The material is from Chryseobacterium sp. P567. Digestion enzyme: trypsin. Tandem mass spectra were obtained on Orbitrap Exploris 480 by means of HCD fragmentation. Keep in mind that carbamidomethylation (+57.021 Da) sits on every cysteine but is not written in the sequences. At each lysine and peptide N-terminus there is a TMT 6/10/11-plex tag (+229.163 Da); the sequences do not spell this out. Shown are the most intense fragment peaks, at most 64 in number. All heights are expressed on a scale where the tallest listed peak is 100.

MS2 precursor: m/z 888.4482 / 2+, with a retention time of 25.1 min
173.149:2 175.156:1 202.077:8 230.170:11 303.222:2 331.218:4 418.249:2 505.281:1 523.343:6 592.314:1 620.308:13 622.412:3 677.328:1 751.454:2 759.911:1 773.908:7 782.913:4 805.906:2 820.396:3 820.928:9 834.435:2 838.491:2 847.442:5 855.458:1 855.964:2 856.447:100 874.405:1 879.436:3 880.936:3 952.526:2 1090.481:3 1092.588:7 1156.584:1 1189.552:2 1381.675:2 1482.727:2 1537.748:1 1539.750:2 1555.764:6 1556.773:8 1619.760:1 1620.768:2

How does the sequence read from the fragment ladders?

The precursor is at m/z 888.4482, its charge is 2+, and its neutral mass is 1774.882 Da.

y series | from C-terminus | start H2O + H+ (19.018):
y2 523.343: +504.325 = a gap, perhaps F + K(+229.16)
y3 622.412: +99.069 = V
y4 751.454: +129.042 = E
y5 838.491: +87.037 = S
y6 952.526: +114.035 = N
y8 1156.584: +204.058 = a gap, perhaps G + M(+15.99)
Final y -> MH+: 619.31 = a gap (residues unknown)

Series: b; read from: N-terminus; start: a proton (1.007):
b1 331.218: +330.211 = T with the terminal +229.16
b2 418.249: +87.031 = S
b3 505.281: +87.032 = S
b4 620.308: +115.027 = D
b5 677.328: +57.020 = G

Joining the ladders at b 677.328 and y 952.526: 147.04 = M(+15.99)

Sequence with mass gaps: TSSDGM(ox)NSEV<504.325>.

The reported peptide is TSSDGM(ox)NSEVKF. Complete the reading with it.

The gap of 504.325 is K(tmt)F, calculated 504.326.
Peptide mass: 1774.881 Da (calculated).

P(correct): 0.99
Ion assignments:
- prec-CH4SO++, 856.447
- b4, 620.308
- tag ion, 230.170
- y8-CH4SO, 1092.588
- y2, 523.343
- b1, 331.218
- y3, 622.412
- b9-CH4SO, 1090.481
- prec-H2O++, 879.436
- b10-CH4SO, 1189.552
- y11-CH4SO, 1381.675
- b11++, 805.906
- b2, 418.249
- y6, 952.526
- a1, 303.222
- y5, 838.491
- y4, 751.454
- b3, 505.281
- b5, 677.328
- y8, 1156.584
- a4, 592.314
- b7-CH4SO, 874.405